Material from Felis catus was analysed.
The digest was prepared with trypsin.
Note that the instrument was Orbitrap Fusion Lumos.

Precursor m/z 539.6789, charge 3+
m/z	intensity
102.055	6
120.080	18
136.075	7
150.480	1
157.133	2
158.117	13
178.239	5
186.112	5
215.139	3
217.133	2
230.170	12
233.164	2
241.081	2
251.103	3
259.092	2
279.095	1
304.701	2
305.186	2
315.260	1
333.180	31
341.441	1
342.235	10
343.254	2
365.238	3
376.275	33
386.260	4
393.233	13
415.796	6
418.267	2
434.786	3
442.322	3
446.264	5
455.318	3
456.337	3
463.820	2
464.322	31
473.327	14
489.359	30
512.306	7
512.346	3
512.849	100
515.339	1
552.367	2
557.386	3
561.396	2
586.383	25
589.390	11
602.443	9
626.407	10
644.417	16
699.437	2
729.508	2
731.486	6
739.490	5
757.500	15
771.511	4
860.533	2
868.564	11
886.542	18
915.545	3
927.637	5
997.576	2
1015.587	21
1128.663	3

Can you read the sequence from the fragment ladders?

The neutral mass calculated from the precursor m/z 539.6789 and charge 3+ is 1616.015 Da.

y ions in order from the C-terminus, measured from water plus a proton (19.018):
y1 376.275: +357.257 = K(+229.16)
y2 489.359: +113.084 = L/I
y3 602.443: +113.084 = L/I
y4 731.486: +129.043 = E
y5 860.533: +129.047 = E
Mass difference, last y ion to MH+: 756.49 = residues not identified by this step

b series, read from the N-terminus, beginning at a proton (1.007):
b1 343.254: +342.247 = L/I with the terminal +229.16
b2 456.337: +113.083 = L/I
b3 557.386: +101.049 = T
b4 644.417: +87.031 = S
b5 757.500: +113.083 = L/I
b6 886.542: +129.042 = E
b7 1015.587: +129.045 = E
b8 1128.663: +113.076 = L/I
Last b ion to whole peptide (MH+, less water): 470.35 = a gap that fits K(+229.16) + L/I (order open)

[+229.1629]-LLTSLEELIK[+229.1629] matches; calculated mass 1616.017 Da. The steps do not tell L from I, so the letters chosen there are not shown by the ladders.

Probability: 0.99
Peaks accounted for: 376.275: y1; 489.359: y2; 1015.587: b7; 886.542: b6; 644.417: b4; 757.500: b5; 230.170: cleaved tag; 626.407: b4-H2O; 602.443: y3; 731.486: y4; 102.055: immonium E; 739.490: b5-H2O; 557.386: b3; 1128.663: b8; 456.337: b2; 729.508: a5; 860.533: y5; 343.254: b1; 997.576: b7-H2O; 315.260: a1